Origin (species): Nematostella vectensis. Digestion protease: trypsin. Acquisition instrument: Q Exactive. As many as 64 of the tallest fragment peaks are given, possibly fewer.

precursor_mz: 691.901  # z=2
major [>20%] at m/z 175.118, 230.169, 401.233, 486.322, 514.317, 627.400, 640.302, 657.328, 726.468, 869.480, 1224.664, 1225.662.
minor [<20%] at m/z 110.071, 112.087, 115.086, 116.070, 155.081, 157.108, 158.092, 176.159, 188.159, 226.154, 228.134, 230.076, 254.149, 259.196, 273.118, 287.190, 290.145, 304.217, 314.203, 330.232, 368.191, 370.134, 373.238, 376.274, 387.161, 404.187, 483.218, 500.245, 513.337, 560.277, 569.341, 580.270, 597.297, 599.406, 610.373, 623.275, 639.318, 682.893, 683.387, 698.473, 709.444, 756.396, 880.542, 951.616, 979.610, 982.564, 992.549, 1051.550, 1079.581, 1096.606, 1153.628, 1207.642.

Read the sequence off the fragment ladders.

Precursor m/z = 691.901, charge = 2+, neutral mass = 1381.787 Da.

With water plus a proton (19.018) as the starting point, the y ladder from the C-terminus reads:
y1 175.118: +156.100 = R
y2 290.145: +115.027 = D
y3 404.187: +114.042 = N
y ion 560.277: +156.090 = tentatively R, or G + V, order unknown
y ion 657.328: +97.051 = P
y ion 756.396: +99.068 = V
y ion 869.480: +113.084 = L/I
y ion 982.564: +113.084 = L/I
y ion 1096.606: +114.042 = N
How far from the last y ion to MH+? 286.19 = G with the terminal +229.16

Take a proton (1.007) as the start and read the b series from the N-terminus:
b1 287.190: +286.183 = G with the terminal +229.16
b2 401.233: +114.043 = N
b3 514.317: +113.084 = L/I
b4 627.400: +113.083 = L/I
b5 726.468: +99.068 = V
b7 880.542: +154.074 = tentatively G + P, order unknown
b8 979.610: +99.068 = V
(MH+ - H2O) less the final b ion: 385.17 = an open gap

Joining the ladders at b 880.542 and y 560.277: 57.02 = G

Calculated mass 1381.788 Da; matched peptide (+229.16)-GNILVPGVNDR. Telling L from I takes more than these masses.

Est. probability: 0.99
Fragment matches:
mz,ion
175.118,y1+
290.145,y2+
404.187,y3+
560.277,y5+
657.328,y6+
756.396,y7+
869.480,y8+
982.564,y9+
1096.606,y10+
287.190,b1+
401.233,b2+
514.317,b3+
627.400,b4+
726.468,b5+
880.542,b7+
979.610,b8+
157.108,y1-H2O+
158.092,y1-NH3+
273.118,y2-NH3+
387.161,y3-NH3+
639.318,y6-H2O+
640.302,y6-NH3+
1079.581,y10-NH3+
610.373,b4-NH3+
709.444,b5-NH3+
259.196,a1+
373.238,a2+
486.322,a3+
599.406,a4+
698.473,a5+
951.616,a8+
682.893,precursor-H2O++
683.387,precursor-NH3++
155.081,PG internal
228.134,NI internal
230.076,ND internal
254.149,VPG internal
368.191,PGVN internal
483.218,PGVND internal
112.087,Imm-R-NH3
230.169,tag ion